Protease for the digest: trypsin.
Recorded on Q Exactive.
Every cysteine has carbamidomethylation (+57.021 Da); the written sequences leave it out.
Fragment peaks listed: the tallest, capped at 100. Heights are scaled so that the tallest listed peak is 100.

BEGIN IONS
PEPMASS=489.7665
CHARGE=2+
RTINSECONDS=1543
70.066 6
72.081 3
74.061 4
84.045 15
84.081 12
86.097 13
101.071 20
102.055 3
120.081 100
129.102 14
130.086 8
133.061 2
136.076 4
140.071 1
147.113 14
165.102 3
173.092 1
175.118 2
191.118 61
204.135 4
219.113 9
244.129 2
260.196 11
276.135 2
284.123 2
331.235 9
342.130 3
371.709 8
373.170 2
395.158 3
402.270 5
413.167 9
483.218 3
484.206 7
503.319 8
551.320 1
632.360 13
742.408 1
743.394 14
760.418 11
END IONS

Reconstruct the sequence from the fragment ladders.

The precursor ion at m/z 489.7665 carries charge 2+, so its neutral mass is 977.518 Da.

y series, C-terminal residue first, counted from water plus a proton (19.018):
y1 147.113: +128.095 = K
y2 260.196: +113.083 = L/I
y3 331.235: +71.039 = A
y4 402.270: +71.035 = A
y5 503.319: +101.049 = T
y6 632.360: +129.041 = E
y7 760.418: +128.058 = Q
Spacing between the final y ion and MH+: 218.11 = a gap that could be A + F

Reading, N- to C-terminus: (218.11 Da)QETAALK (unresolved stretches are given as masses). Read L as L or I.

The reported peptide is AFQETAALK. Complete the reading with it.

- AF: calculated 218.106, observed 218.11
Calculated mass 977.518 Da; observed 977.518 Da.

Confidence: very strong, 99%
Marked peaks: imm. T at 74.061 | imm. E-18 at 84.045 | imm. K-17 at 84.081 | imm. L/I at 86.097 | imm. Q at 101.071 | imm. E at 102.055 | imm. F at 120.081 | y1-18 at 129.102 | y1-17 at 130.086 | y1 at 147.113 | int(TA) at 173.092 | a2 at 191.118 | b2 at 219.113 | int(TAA) at 244.129 | y2 at 260.196 | int(FQ) at 276.135 | y3 at 331.235 | y7-18(2+) at 371.709 | int(ETAA) at 373.170 | y4 at 402.270 | y5 at 503.319 | y6 at 632.360 | y7-18 at 742.408 | y7-17 at 743.394 | y7 at 760.418